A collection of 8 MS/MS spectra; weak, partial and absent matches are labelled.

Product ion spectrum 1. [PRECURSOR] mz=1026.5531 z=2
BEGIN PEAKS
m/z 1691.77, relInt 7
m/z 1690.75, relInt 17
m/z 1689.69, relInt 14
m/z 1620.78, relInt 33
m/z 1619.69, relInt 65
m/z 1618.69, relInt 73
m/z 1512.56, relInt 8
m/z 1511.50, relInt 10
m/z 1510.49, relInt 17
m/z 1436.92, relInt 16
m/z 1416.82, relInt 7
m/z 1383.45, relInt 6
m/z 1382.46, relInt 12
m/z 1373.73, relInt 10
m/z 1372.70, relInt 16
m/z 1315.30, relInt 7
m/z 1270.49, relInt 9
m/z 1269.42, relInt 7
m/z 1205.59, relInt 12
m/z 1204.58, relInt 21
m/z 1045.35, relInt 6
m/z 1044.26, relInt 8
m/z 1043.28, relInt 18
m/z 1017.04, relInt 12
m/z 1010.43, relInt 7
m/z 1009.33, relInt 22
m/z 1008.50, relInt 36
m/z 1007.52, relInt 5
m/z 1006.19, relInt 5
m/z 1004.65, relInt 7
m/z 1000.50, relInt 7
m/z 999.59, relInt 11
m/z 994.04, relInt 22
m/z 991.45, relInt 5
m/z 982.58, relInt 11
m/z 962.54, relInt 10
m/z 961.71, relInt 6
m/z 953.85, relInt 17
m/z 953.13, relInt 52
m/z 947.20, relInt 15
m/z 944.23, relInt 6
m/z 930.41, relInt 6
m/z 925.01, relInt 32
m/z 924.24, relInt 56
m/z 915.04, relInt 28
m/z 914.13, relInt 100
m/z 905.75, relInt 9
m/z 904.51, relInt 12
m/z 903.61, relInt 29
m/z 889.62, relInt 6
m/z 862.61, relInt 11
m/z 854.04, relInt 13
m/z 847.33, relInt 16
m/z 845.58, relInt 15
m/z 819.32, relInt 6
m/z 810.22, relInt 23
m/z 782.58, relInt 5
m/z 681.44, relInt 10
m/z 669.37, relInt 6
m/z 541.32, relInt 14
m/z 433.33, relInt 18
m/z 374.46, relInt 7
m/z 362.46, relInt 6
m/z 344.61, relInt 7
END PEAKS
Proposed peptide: SHHAPC[Methylthio]PAPVPEIKPVVVK via the M+1 peak (very high)
Identified fragments: 541.32 (y5), 669.37 (y6), 782.58 (y7), 810.22 (y15++), 819.32 (a8), 845.58 (y16++), 847.33 (b8), 854.04 (b16++), 914.13 (y17++), 944.23 (b9), 953.13 (b18++), 982.58 (y18++), 991.45 (y9-NH3), 1008.50 (y9), 1009.33 (y9 M+1), 1017.04 (parent-H2O++), 1043.28 (b10), 1044.26 (b10 M+1), 1204.58 (y11), 1205.59 (y11 M+1), 1269.42 (b12), 1372.70 (y13), 1373.73 (y13 M+1), 1382.46 (b13), 1383.45 (b13 M+1), 1510.49 (b14), 1511.50 (b14 M+1), 1618.69 (y15), 1619.69 (y15 M+1), 1689.69 (y16 or b16-NH3)

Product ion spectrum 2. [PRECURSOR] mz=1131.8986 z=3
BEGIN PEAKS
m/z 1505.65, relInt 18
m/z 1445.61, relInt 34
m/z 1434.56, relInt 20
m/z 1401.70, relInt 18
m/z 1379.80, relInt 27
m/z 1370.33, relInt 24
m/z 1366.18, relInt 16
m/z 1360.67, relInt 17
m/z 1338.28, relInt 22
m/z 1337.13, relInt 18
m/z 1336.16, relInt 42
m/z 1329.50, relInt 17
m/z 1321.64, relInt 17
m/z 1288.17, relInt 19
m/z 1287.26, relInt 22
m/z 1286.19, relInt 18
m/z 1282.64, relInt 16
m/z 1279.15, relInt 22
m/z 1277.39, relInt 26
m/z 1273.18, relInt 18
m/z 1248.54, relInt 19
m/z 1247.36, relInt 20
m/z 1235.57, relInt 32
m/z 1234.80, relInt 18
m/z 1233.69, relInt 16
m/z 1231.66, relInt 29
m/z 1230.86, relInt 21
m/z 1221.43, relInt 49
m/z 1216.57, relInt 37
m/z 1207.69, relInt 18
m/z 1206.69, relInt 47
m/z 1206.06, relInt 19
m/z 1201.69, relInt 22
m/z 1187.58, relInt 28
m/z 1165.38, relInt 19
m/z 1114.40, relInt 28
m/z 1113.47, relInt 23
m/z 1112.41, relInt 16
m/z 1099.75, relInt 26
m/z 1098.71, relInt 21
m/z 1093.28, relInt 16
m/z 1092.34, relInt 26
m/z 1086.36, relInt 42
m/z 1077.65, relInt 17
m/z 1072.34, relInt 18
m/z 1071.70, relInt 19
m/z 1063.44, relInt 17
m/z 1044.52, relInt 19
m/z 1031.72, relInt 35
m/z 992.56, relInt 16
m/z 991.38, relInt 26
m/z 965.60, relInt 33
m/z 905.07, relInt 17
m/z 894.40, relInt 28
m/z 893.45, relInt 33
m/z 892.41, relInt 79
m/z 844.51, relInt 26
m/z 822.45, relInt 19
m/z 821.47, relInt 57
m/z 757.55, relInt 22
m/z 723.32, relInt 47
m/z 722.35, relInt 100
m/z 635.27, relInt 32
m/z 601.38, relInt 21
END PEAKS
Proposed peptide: LKPPFPADIGVFGC[Trioxidation]PTTVANVETVAVSPTIC[Methylthio]R (very low)
Identified fragments: 635.27 (y5), 722.35 (y6), 723.32 (y6 M+1), 821.47 (y7), 822.45 (y7 M+1), 892.41 (y8), 893.45 (y8 M+1), 991.38 (y9), 992.56 (y9 M+1), 1092.34 (y10), 1093.28 (y10 M+1), 1221.43 (y11), 1282.64 (b12), 1287.26 (b25++), 1434.56 (y13), 1505.65 (y14)

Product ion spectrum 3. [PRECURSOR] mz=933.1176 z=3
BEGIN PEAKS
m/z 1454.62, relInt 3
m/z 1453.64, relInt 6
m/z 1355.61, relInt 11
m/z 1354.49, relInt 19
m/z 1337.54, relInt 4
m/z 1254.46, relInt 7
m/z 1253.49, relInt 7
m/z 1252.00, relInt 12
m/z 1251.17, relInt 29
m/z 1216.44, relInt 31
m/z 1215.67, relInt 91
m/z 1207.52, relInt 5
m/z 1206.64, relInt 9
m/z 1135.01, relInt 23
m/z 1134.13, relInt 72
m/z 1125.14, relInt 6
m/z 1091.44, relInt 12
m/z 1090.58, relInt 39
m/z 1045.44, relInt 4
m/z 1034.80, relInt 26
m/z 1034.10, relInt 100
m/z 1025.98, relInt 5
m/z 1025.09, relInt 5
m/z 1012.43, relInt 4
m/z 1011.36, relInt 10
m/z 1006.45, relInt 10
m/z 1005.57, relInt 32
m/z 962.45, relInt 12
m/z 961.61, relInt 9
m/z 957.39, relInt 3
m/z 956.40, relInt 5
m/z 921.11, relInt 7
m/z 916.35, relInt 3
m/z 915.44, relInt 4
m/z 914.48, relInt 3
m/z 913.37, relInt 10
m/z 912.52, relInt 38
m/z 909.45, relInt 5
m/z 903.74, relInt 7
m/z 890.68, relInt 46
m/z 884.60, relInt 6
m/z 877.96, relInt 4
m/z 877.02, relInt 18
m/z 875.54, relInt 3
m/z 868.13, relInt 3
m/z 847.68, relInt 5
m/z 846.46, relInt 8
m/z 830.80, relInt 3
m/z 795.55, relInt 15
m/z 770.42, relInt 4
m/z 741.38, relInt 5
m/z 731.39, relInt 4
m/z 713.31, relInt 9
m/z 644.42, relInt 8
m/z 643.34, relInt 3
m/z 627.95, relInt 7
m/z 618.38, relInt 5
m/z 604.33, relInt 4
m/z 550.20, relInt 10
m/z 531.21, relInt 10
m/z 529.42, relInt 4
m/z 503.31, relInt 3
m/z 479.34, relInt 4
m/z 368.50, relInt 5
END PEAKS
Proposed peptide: AGPAAYSIGSVAYGYDGSVGNVHEQTVK (very high)
Identified fragments: 531.21 (b6), 604.33 (y5), 618.38 (b7), 627.95 (y12++), 713.31 (b8-H2O), 731.39 (b8), 741.38 (y6), 770.42 (b9-H2O), 795.55 (y15++), 875.54 (b10), 877.02 (y16++), 890.68 (y26+++), 912.52 (y17++), 956.40 (b11-H2O), 957.39 (b11-H2O M+1), 962.45 (y18++), 1005.57 (y19++), 1011.36 (y9), 1012.43 (y9 M+1), 1034.10 (y20++), 1045.44 (b12), 1090.58 (y21++), 1134.13 (y22++), 1206.64 (y23-H2O++), 1215.67 (y23++), 1251.17 (y24++)

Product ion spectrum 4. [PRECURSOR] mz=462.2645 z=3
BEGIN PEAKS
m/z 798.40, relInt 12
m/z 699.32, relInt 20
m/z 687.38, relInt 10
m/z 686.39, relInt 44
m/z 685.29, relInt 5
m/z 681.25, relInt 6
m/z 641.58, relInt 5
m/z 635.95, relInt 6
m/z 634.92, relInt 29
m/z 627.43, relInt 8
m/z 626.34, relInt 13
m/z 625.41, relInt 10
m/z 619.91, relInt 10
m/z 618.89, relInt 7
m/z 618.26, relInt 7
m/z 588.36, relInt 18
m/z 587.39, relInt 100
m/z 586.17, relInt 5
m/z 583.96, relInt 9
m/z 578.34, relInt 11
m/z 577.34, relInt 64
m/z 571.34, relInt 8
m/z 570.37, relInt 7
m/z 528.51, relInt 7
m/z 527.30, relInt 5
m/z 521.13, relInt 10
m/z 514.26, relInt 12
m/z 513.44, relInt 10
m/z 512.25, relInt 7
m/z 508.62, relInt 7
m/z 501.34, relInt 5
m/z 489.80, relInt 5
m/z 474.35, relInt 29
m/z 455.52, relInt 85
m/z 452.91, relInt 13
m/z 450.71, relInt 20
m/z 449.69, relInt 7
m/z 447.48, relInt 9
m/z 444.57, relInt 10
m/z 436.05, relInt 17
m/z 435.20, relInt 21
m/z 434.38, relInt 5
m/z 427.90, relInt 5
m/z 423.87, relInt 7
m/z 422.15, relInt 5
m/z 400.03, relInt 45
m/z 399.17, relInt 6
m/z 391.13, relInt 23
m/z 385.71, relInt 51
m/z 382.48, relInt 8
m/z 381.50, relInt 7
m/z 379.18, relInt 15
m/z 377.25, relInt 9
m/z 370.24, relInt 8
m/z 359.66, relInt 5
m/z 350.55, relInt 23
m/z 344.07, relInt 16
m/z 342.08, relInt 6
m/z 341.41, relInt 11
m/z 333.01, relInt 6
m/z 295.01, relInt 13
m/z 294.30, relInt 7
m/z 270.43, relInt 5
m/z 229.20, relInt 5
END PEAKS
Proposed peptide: LREN[Deamidated]GQVIDIVK (high)
Identified fragments: 229.20 (y2-NH3), 344.07 (y6++), 400.03 (b7++), 474.35 (y4), 514.26 (b4), 571.34 (b5), 587.39 (y5), 588.36 (y5 M+1), 619.91 (b11++), 686.39 (y6), 687.38 (y6 M+1), 699.32 (b6), 798.40 (b7)

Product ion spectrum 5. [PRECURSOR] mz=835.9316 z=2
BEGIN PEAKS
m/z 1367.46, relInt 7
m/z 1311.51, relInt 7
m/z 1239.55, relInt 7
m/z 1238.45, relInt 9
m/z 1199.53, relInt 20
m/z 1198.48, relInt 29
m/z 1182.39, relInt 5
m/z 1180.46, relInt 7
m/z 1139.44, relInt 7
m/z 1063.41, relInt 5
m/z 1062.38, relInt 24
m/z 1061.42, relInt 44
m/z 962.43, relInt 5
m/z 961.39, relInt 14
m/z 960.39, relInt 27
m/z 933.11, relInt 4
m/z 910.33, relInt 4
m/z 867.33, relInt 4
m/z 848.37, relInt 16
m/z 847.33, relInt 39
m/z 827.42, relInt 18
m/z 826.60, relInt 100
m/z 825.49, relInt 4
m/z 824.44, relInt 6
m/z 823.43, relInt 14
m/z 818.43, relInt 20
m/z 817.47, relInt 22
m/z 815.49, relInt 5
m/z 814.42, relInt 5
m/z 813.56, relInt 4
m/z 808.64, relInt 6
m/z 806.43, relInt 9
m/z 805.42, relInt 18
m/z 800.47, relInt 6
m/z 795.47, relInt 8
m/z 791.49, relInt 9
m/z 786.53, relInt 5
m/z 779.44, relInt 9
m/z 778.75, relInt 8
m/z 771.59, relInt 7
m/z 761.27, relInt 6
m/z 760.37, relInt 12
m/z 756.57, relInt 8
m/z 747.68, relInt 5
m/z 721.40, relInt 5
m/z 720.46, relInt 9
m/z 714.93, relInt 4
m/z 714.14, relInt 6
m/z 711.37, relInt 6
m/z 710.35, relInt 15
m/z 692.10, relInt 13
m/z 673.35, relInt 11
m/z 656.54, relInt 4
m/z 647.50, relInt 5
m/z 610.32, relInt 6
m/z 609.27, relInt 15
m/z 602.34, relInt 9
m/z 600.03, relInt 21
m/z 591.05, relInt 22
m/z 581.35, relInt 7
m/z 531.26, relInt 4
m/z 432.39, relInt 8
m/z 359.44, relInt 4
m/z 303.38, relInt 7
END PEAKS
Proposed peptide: SAEALHTISSAAVEQR via the M+1 peak (very high)
Identified fragments: 531.26 (y4), 581.35 (a6), 600.03 (y11++), 602.34 (y5), 609.27 (b6), 610.32 (b6 M+1), 673.35 (y6), 692.10 (y13++), 710.35 (b7), 711.37 (b7 M+1), 756.57 (y14++), 760.37 (y7), 761.27 (y7 M+1), 805.42 (b8-H2O), 806.43 (b8-H2O M+1), 823.43 (b8), 824.44 (b8 M+1), 826.60 (parent-H2O++), 847.33 (y8), 848.37 (y8 M+1), 910.33 (b9), 960.39 (y9), 961.39 (y9 M+1), 1061.42 (y10), 1062.38 (y10 M+1), 1139.44 (b12), 1198.48 (y11), 1199.53 (y11 M+1)

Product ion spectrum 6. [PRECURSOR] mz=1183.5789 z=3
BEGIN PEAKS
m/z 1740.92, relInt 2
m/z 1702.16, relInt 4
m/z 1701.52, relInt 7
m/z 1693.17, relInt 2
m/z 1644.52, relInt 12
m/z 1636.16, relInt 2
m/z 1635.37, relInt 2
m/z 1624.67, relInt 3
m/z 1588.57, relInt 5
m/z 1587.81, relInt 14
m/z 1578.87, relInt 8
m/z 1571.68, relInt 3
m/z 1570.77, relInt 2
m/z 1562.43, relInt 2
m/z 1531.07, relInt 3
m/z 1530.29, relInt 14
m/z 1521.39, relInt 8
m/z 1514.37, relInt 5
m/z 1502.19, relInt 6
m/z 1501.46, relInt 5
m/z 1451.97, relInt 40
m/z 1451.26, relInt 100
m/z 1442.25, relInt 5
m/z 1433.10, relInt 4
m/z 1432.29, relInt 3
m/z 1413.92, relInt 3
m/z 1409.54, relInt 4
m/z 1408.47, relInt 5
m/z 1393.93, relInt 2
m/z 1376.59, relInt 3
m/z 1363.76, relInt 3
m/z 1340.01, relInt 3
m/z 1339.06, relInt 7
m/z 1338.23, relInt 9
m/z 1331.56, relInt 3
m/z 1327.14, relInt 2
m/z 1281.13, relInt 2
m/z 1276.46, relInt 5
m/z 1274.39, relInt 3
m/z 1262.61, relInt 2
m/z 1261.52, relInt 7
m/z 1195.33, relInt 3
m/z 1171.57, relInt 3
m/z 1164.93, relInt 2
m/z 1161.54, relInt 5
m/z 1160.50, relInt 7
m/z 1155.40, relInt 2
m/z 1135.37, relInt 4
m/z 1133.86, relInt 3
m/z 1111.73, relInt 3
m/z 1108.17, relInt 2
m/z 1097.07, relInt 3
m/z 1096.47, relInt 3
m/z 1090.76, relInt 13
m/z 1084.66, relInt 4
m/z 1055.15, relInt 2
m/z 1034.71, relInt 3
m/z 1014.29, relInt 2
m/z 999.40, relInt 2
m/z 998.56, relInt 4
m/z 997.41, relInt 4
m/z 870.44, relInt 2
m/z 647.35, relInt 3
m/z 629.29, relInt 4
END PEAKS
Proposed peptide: LFIDGTPEPYTFVAKEDSEFTYQALYDFIK via the M+1 peak (high)
Identified fragments: 629.29 (b6-H2O), 647.35 (b6), 997.41 (y8), 1090.76 (y28-H2O+++ or y28-NH3+++), 1160.50 (y9), 1161.54 (y9 M+1), 1261.52 (y10), 1262.61 (y10 M+1), 1338.23 (y22++), 1408.47 (y11), 1409.54 (y11 M+1), 1432.29 (b25++), 1451.26 (y24++), 1530.29 (y26++), 1587.81 (y27++), 1624.67 (y13), 1644.52 (y28++ or b28++)

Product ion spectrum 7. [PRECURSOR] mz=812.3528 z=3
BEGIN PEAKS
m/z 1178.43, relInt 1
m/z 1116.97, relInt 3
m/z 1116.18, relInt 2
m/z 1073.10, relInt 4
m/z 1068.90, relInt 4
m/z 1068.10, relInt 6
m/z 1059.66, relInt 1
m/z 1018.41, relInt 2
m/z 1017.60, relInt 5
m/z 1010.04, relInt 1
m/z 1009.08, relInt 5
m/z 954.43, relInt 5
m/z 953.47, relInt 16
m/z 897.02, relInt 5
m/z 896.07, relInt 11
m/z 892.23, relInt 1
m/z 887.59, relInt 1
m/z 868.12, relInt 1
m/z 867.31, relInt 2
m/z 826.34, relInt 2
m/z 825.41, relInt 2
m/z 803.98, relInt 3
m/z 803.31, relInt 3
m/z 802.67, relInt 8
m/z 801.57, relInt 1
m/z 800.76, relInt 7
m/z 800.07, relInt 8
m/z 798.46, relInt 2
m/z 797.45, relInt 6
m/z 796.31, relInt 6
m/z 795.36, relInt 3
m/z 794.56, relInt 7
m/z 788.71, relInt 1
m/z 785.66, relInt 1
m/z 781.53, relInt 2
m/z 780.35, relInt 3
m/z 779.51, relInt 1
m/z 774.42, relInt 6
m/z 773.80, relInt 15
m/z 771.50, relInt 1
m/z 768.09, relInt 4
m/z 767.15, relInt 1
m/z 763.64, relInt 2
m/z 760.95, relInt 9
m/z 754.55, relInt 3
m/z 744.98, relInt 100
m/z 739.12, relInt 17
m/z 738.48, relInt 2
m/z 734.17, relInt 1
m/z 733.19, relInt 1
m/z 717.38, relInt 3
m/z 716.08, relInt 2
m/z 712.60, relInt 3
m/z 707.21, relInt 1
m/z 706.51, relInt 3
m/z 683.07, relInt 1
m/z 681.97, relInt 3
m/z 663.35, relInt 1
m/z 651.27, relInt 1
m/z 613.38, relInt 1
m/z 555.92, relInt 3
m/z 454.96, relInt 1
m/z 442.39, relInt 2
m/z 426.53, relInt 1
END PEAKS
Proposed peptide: DSPTQDGNVSAHDSDKESTNSSR via the M+1 peak (very high)
Identified fragments: 681.97 (y12++), 717.38 (y13++), 739.12 (y21-NH3+++ or y21-H2O+++), 744.98 (y21+++), 760.95 (y14++), 773.80 (y22+++), 780.35 (y7), 781.53 (y7 M+1), 896.07 (y17++), 953.47 (y18++), 1017.60 (y19++), 1068.10 (y20++)

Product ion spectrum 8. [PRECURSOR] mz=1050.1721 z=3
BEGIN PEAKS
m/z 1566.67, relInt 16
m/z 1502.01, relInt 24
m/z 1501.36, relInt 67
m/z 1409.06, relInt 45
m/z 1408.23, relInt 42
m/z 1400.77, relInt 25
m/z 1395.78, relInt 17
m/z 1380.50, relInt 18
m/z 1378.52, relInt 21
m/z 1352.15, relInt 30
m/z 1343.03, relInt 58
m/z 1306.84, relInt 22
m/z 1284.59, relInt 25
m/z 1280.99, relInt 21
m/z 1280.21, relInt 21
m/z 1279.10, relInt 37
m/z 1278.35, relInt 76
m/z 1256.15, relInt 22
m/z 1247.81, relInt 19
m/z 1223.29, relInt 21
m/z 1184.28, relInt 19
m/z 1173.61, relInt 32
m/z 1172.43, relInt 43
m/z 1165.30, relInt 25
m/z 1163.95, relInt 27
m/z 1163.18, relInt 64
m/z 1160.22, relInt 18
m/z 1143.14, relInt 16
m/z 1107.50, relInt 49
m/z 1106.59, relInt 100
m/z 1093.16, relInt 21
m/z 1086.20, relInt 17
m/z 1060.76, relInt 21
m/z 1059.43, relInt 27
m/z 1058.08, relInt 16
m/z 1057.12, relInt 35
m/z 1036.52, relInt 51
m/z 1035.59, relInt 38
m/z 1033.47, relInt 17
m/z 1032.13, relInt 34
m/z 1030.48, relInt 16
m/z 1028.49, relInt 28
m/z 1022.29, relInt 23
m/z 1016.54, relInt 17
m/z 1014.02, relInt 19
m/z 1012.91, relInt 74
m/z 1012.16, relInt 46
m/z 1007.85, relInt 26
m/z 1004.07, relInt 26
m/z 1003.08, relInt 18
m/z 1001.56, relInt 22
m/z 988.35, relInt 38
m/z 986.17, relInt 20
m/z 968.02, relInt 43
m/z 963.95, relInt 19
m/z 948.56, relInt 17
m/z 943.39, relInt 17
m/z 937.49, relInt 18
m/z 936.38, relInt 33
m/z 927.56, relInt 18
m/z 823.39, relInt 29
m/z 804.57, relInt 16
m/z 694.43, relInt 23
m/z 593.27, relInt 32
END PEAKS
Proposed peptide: GAVTEIQDEGSC[Methylthio]AASAAYATVAVIETFLWK via the M+1 peak (high)
Identified fragments: 593.27 (y4), 694.43 (y5), 804.57 (b17++), 823.39 (y6), 936.38 (y7), 937.49 (y7 M+1), 943.39 (b9), 1035.59 (y8), 1057.12 (b22++), 1059.43 (a11), 1106.59 (y9), 1107.50 (y9 M+1), 1163.18 (b24++), 1278.35 (b26++), 1306.84 (y11), 1378.52 (b14), 1408.23 (b28++), 1501.36 (b29++)

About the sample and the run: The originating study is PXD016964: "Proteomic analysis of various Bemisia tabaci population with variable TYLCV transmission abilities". The sample derives from Bemisia tabaci. Digestion was done with trypsin. Mass spectrometer: LTQ Orbitrap Velos. Fragment tolerance: 0.5 m/z.